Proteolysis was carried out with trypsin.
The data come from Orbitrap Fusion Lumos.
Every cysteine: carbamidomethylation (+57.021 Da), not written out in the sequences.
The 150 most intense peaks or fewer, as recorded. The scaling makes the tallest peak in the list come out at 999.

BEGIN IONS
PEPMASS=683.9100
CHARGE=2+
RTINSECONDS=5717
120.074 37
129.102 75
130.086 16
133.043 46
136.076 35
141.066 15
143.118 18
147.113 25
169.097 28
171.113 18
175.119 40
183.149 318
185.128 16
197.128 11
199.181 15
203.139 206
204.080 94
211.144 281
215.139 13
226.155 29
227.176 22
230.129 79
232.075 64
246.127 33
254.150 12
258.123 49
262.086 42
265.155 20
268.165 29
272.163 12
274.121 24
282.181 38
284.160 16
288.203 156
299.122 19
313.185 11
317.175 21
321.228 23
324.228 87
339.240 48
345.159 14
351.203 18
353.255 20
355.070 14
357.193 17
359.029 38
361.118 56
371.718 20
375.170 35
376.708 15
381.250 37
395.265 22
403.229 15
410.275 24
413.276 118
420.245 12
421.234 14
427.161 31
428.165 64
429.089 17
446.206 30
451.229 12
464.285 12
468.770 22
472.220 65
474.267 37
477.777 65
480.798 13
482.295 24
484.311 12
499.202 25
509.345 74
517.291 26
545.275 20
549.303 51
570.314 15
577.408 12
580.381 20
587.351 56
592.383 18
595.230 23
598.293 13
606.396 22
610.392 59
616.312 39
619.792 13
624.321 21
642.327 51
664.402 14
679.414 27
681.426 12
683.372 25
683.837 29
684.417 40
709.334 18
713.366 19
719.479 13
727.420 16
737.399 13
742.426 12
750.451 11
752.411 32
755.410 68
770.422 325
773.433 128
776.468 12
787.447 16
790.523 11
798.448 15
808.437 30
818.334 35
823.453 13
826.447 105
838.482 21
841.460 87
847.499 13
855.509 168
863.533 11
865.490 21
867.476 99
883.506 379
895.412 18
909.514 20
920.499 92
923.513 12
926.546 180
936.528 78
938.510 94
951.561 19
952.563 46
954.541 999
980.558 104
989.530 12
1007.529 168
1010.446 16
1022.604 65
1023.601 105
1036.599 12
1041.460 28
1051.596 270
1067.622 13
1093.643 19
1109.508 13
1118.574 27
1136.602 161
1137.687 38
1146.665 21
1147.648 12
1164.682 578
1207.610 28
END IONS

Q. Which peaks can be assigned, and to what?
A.
133.043: Imm-C(cam)
143.118: int IG-CO
169.097: int AP
171.113: int IG
183.149: int PI-CO
185.128: y2-H2O
197.128: int LT-H2O
199.181: int IL-CO
203.139: y2
211.144: int PI
215.139: int LT
226.155: b2
227.176: int IL
246.127: int CI-CO
262.086: int TC
268.165: int PIG
274.121: int CI
282.181: int IAP
321.228: b3-H2O
324.228: int PIL
339.240: b3
345.159: int CIA
375.170: int LTC
376.708: b7-H2O²⁺
381.250: int PIGL
395.265: y4-H2O
413.276: y4
446.206: int TCIA
468.770: b9-H2O²⁺
477.777: b9²⁺
482.295: int PIGLT
484.311: y5
509.345: b5
592.383: b6-H2O
610.392: b6
642.327: int PIGLTC
742.426: a7
752.411: b7-H2O
770.422: b7
855.509: a8
865.490: b8-H2O
883.506: b8
926.546: a9
936.528: b9-H2O
954.541: b9
1023.601: a10
1051.596: b10
1146.665: b11-H2O
1147.648: b11-NH3
1164.682: b11

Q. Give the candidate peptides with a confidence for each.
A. KPIGLTCIAPILA
Confidence: firm

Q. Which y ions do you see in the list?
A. y2, y4 and y5.

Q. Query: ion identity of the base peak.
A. The identity of the m/z 954.541 peak is b9: the first 9 residues (KPIGLTCIA), charge 1+.